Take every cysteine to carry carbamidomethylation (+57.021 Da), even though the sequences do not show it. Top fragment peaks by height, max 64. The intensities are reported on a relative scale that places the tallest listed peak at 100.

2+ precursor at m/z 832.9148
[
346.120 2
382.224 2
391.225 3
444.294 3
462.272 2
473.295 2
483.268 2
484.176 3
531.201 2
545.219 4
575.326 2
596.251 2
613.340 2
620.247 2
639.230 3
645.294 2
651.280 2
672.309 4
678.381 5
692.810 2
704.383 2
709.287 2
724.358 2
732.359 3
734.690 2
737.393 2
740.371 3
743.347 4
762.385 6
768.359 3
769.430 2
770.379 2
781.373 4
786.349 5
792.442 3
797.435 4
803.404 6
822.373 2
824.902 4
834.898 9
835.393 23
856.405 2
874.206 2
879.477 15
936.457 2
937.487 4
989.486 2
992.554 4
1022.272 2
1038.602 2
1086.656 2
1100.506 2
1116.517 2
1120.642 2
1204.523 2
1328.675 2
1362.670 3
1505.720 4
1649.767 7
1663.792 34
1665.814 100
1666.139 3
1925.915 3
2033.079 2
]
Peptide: AACNQQLSNFSGVIR - 90%
Mods: only the fixed ones; Chemical formula: C69H113N23O23S; Calculated monoisotopic mass: 1663.8100 Da; Bond coverage: 6 of 14; From protein: Hsp70-Hsp90 organising protein (AM588_10003564, W2GQV5); Residues: 182-196; Species: Phytophthora nicotianae; Neutral mass: 1663.815 Da; Residues whose order the peaks leave open: A1-Q5, F10-S11, G12-R15
Fragment matches:
mz,ion
444.294,y4
545.219,b5
678.381,y6
768.359,b7-H2O
786.349,b7
792.442,y7
879.477,y8
992.554,y9
1204.523,b11-NH3
1505.720,y13-NH3

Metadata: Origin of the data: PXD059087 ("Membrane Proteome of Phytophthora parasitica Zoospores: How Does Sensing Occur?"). Sample origin: Phytophthora nicotianae. Experimental condition: material: zoospore flagella membrane fraction; time: zoospore stage; medium: V8 liquid medium, then 2% water agar for 7 days, zoospores released in water; extract: membrane-enriched (Mem-PER), SDS-PAGE gel band in-gel tryptic digest. Enzymatic digestion was performed using trypsin. Recorded on timsTOF Pro.